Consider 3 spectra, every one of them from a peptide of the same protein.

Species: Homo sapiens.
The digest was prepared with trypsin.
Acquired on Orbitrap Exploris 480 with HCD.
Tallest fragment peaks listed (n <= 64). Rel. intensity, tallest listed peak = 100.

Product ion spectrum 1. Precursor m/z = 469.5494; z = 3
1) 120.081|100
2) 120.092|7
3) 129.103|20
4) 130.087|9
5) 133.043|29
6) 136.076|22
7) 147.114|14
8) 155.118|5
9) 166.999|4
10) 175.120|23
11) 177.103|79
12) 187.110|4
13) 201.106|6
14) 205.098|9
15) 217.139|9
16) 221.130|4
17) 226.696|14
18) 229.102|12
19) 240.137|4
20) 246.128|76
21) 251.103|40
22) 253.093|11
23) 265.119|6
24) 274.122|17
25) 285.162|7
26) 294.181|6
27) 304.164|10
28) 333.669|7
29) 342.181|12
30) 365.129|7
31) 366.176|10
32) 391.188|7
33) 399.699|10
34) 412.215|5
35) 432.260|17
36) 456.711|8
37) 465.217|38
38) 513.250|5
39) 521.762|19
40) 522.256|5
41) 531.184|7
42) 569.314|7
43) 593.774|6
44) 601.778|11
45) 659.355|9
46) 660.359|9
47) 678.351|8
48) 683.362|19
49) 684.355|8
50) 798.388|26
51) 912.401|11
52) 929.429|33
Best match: GFC[+57.0215]IMDNHKER (99%)
Fragment ions:
120.08	immonium F
177.10	a_2
246.13	internal C[+57.0215]I-CO
465.22	y_7²⁺
929.43	y_7
133.04	immonium C(cam)
798.39	y_6
175.12	y_1
683.36	y_5
521.76	y_8²⁺
432.26	y_3
274.12	internal C[+57.0215]I
342.18	y_5²⁺
601.78	y_9²⁺
912.40	y_7-NH3
399.70	y_6²⁺
304.16	y_2
205.10	b_2
456.71	y_7-NH3²⁺
569.31	y_4
285.16	y_4²⁺
365.13	b_3
333.67	y_5-NH3²⁺
391.19	y_6-NH3²⁺
513.25	y_8-NH3²⁺

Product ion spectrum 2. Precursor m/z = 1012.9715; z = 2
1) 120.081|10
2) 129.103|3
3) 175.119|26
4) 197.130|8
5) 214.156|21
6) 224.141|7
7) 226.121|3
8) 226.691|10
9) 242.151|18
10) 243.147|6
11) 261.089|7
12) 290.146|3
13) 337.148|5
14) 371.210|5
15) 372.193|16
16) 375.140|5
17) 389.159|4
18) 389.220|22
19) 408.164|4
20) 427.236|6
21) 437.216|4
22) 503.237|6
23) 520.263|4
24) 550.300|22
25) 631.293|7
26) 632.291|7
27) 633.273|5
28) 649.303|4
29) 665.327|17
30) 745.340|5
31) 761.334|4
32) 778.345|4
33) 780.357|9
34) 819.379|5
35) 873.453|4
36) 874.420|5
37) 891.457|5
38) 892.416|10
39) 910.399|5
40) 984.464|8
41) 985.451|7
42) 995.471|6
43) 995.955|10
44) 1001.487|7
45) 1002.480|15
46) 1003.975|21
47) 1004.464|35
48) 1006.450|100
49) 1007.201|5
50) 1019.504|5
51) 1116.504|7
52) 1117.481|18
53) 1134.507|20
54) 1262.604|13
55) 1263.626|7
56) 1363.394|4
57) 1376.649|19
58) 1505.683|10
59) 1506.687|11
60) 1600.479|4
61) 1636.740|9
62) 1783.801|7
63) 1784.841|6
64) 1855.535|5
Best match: QLFMENKQPEDDLFDR (99%)
Fragment ions:
1006.45	y_8
1004.46	p-NH3²⁺
175.12	y_1
389.22	b_3
550.30	y_4
1003.98	p-H2O²⁺
214.16	a_2
1134.51	y_9
1376.65	y_11
242.15	b_2
1117.48	y_9-NH3
665.33	y_5
372.19	b_3-NH3
1002.48	b_8-NH3
1262.60	y_10
1506.69	y_12 iso1
1505.68	y_12
120.08	immonium F
1636.74	y_13
780.36	y_6
261.09	internal ME
631.29	b_5-H2O
1116.50	y_9-H2O
1001.49	b_8-H2O
1783.80	y_14
224.14	b_2-H2O
243.15	internal NK
503.24	b_4-NH3
874.42	b_7-NH3
371.21	b_3-H2O
1019.50	b_8
745.34	b_6-H2O
649.30	b_5
520.26	b_4
437.22	y_3
290.15	y_2
226.12	internal QP

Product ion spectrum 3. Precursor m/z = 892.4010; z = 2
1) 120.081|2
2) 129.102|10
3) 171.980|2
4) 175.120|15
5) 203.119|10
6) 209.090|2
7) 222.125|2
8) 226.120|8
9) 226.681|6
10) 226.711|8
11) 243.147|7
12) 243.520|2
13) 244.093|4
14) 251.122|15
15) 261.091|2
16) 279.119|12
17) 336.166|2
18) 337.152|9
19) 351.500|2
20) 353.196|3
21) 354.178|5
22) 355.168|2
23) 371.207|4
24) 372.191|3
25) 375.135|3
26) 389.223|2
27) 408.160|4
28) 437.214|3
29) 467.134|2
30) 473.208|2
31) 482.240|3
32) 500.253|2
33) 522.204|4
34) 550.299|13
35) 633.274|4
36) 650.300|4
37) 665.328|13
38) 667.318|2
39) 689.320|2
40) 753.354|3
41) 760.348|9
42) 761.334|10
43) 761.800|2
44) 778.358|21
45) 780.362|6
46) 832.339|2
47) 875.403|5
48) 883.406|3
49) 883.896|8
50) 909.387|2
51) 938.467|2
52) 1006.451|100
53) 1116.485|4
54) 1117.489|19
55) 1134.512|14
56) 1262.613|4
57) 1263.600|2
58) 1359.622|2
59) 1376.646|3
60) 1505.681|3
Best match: FMENKQPEDDLFDR (99%)
Fragment ions:
1006.45	y_8
778.36	b_6
1117.49	y_9-NH3
175.12	y_1
251.12	a_2
1134.51	y_9
550.30	y_4
665.33	y_5
279.12	b_2
761.33	b_6-NH3
760.35	b_6-H2O
883.90	p-NH3²⁺
226.12	internal QP
243.15	internal NK
780.36	y_6
875.40	b_7
354.18	internal ENK-H2O
633.27	b_5-NH3
408.16	b_3
1262.61	y_10
650.30	b_5
371.21	internal NKQ
1116.49	y_9-H2O
244.09	internal EN
522.20	b_4
1376.65	y_11
753.35	y_12²⁺
1505.68	y_12
372.19	internal ENK
883.41	p-H2O²⁺
375.14	internal MEN
437.21	y_3
120.08	immonium F
909.39	y_7
1359.62	y_11-NH3
261.09	internal ME

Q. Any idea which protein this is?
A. DNA topoisomerase 1 (TOP1, P11387).

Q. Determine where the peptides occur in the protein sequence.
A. GFCIMDNHKER (339-349), QLFMENKQPEDDLFDR (552-567), FMENKQPEDDLFDR (554-567).

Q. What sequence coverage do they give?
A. They cover 4% of the protein, 27 of its 765 residues.